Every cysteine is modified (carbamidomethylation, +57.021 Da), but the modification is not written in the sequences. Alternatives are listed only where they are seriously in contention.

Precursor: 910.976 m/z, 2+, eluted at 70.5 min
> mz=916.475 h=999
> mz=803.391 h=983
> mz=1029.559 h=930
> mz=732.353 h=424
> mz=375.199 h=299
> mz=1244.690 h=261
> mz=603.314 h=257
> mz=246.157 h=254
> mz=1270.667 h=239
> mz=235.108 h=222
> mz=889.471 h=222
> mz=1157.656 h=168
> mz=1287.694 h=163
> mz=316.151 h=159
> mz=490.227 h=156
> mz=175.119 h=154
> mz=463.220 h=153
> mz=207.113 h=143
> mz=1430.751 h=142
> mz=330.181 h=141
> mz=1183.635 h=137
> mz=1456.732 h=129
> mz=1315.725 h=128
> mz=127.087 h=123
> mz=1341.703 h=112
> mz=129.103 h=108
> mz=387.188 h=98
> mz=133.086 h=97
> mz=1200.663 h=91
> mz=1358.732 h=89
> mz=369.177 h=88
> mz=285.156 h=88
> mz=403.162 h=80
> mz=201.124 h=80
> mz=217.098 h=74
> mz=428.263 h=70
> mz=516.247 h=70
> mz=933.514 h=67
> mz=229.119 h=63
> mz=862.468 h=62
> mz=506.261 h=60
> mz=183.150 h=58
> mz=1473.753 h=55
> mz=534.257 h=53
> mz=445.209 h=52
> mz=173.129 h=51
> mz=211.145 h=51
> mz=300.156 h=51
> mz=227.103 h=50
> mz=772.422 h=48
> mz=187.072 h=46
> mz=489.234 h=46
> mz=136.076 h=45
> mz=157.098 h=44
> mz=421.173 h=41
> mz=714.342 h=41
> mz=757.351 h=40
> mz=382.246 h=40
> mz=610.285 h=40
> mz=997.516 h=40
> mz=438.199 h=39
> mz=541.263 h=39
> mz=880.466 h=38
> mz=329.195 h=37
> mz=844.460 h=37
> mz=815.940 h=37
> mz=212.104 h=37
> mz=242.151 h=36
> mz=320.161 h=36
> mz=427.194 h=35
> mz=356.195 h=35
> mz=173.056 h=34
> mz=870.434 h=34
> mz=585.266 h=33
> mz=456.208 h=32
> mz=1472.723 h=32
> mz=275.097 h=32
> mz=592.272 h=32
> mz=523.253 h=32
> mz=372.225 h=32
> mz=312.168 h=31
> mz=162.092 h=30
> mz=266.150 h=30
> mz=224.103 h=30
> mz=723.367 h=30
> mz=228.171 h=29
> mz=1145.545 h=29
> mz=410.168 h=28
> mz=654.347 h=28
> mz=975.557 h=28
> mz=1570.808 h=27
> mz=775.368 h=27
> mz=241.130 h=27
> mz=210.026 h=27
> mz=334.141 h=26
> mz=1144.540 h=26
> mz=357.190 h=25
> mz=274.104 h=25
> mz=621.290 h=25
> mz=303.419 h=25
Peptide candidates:
#1 FSLDASK[+43.0058]LLAELDEAR - 90%
PTMs: carbamylation on K7 | Molecular formula: C79H129N21O28 | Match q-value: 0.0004 | Protein match: 5-methyltetrahydropteroyltriglutamate--homocysteine methyltransferase (metE, A0A0S4KPR4) | Protein positions: 136-151 | Neutral mass: 1819.937 Da | Order not shown by the fragments: F1-S2
Assignments: 173.129 = int SL-CO | 175.119 = y1 | 187.072 = int DA | 201.124 = int SL | 207.113 = a2 | 217.098 = b2-H2O | 229.119 = int LD | 235.108 = b2 | 246.157 = y2 | 274.104 = int DAS | 300.156 = int LDA | 316.151 = int SLD | 330.181 = b3-H2O | 357.190 = y3-H2O | 372.225 = int SK[+43.0058]L | 375.199 = y3 | 387.188 = int SLDA | 445.209 = b4-H2O | 463.220 = b4 | 490.227 = y4 | 506.261 = a5 | 516.247 = b5-H2O | 534.257 = b5 | 603.314 = y5 | 621.290 = b6 | 714.342 = y6-H2O | 732.353 = y6 | 775.368 = b7-NH3 | 803.391 = y7 | 916.475 = y8 | 1029.559 = y9 | 1183.635 = y10-NH3 | 1200.663 = y10 | 1270.667 = y11-NH3 | 1287.694 = y11 | 1341.703 = y12-NH3 | 1358.732 = y12 | 1456.732 = y13-NH3 | 1473.753 = y13

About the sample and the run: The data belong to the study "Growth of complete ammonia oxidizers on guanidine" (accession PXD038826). This one is from Candidatus Nitrospira inopinata. enzyme=trypsin. Mass spectrometer: Q Exactive HF. Fragmentation method: HCD.